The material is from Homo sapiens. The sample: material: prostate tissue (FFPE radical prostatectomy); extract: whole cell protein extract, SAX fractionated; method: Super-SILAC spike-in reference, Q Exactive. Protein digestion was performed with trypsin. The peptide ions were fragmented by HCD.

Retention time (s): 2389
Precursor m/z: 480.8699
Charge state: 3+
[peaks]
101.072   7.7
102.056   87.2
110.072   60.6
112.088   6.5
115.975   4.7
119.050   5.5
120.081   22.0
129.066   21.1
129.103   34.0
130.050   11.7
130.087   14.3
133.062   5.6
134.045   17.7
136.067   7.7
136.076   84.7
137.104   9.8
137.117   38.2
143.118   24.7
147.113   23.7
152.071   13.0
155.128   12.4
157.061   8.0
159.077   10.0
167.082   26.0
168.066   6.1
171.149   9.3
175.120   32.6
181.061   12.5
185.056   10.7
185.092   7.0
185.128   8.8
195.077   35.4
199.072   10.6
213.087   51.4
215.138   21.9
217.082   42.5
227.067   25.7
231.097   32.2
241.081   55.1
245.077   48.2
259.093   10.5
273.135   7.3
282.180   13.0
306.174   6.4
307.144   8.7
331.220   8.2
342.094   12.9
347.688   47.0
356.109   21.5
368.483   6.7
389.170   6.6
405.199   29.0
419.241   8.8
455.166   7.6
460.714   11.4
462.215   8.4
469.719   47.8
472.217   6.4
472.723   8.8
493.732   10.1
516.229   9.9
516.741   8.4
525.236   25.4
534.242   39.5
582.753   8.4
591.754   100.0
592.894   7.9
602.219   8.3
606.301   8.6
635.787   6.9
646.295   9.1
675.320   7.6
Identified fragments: 591.754 y9(2+); 102.056 a1; 136.076 imm Y; 241.081 b2-H2O; 245.077 int. ED; 469.719 y7(2+); 347.688 y5(2+); 217.082 int. ED-CO; 534.242 y8(2+); 175.120 y1; 231.097 a2; 405.199 y6(2+); 227.067 int. ED-H2O; 525.236 y8-H2O(2+); 356.109 b3-H2O; 460.714 y7-H2O(2+); 259.093 b2; 606.301 y4-NH3; 582.753 y9-H2O(2+); 331.220 y2; 112.088 imm R-NH3
Likeliest peptide: EEDEEDAYERR [very strong]
Elemental formula: C57H85N17O27 | Monoisotopic mass: 1439.5801 Da | Error: +5.4 ppm | Intensity explained: 52% | Cleavages seen: 7 of 10 | Source protein: RNA-binding protein 25 (RBM25, P49756) | Residues: 434-444 | Precursor neutral mass: 1439.588 Da | Residues whose order the peaks leave open: A7-E9